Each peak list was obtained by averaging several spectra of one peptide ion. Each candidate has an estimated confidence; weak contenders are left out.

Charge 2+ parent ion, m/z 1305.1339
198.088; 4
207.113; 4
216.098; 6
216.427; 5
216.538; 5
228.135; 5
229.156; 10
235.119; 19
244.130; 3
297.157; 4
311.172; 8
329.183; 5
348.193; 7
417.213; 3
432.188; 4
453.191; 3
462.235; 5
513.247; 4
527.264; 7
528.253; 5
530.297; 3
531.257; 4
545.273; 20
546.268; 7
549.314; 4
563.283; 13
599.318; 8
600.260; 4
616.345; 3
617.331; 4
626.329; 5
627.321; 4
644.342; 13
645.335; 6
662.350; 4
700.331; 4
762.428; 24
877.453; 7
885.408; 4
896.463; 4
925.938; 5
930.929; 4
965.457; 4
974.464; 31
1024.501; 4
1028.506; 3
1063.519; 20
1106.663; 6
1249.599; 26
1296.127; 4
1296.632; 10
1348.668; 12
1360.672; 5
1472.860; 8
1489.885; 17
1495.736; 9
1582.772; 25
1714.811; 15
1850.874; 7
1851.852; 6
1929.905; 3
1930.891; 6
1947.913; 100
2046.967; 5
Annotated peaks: NT-H2O internal (198.09), a2 (207.11), NT internal (216.10), IN internal (228.14), PH internal (235.12), INT-H2O internal (311.17), INT internal (329.18), b3 (348.19), PHMS internal (453.19), b4 (462.24), b5-H2O (545.27), b5-H2O isotope (546.27), y4 (549.31), b5 (563.28), PHMSF internal (600.26), b6-H2O (644.34), b6-H2O isotope (645.34), b6 (662.35), y6 (762.43), y7 (877.45), b8 (896.46), y15^2+ (925.94), y16-H2O^2+ (965.46), y16^2+ (974.46), y9 (1063.52), y10 (1249.60), precursor-H2O^2+ (1296.13), precursor-NH3^2+ (1296.63), y11 (1348.67), b12 (1360.67), y12 (1495.74), y13 (1582.77), b15-H2O (1714.81), y15 (1850.87), y15 isotope (1851.85), y16-H2O (1929.91), y16-NH3 (1930.89), y16 (1947.91)
Ranking:
#1 SFINTVPHMSFVWGEDNVNFLR, 0.99
Modified residues: none; Formula: C120H173N31O33S; Calculated monoisotopic mass: 2608.2533 Da; Intensity explained: 78%; Cleavages seen: 14 of 21; Protein: Malate:quinone oxidoreductase (mqo, P33940); Residues: 133-154; Taxon: Escherichia coli

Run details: The sample analysed here came from Escherichia coli. The spectra were recorded with HCD fragmentation.